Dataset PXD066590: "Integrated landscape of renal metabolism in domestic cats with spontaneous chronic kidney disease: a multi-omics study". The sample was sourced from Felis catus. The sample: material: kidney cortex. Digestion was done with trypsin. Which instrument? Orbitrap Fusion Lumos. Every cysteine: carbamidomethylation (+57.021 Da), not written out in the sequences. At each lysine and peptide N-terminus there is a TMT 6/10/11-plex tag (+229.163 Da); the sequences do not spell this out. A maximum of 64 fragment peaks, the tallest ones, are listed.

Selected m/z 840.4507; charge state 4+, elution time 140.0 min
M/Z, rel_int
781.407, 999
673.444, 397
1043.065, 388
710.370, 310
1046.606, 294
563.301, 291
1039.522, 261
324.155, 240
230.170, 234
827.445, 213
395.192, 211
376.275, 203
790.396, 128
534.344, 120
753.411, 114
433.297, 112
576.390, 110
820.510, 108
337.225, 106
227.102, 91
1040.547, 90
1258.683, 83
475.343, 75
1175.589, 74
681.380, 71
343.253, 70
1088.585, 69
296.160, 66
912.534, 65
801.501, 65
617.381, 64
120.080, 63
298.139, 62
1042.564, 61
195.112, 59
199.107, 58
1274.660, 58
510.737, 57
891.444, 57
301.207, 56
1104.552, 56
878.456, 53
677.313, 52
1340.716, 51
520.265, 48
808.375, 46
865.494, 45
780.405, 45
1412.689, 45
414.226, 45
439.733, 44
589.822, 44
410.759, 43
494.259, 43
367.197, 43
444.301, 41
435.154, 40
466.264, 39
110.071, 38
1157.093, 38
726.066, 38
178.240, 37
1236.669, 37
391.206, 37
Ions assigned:
376.275	y1
475.343	y2
576.390	y3
673.444	y4
337.225	y4++
820.510	y5
410.759	y5++
1046.606	y7
1258.683	y9
1043.065	y14++
301.207	b1
563.301	b3
710.370	b4
781.407	b5
878.456	b6
1104.552	b8
1175.589	b9
1274.660	b10
1157.093	b17++
753.411	a5
195.112	internal PP
199.107	internal PT
227.102	internal PE
298.139	internal PEA
324.155	internal PPE
395.192	internal APPE
494.259	internal PPEAV
827.445	internal PEQKD
120.080	F immonium
230.170	tag ion
Best match: AFDFAPPEAVPEQKDPDPEFPTVK (confidence 0.99)
Calculated mass: 3357.7741 Da; Error: -0.1 ppm; Intensity explained: 70%; Bonds covered: 15 of 23; Protein's organism: Felis catus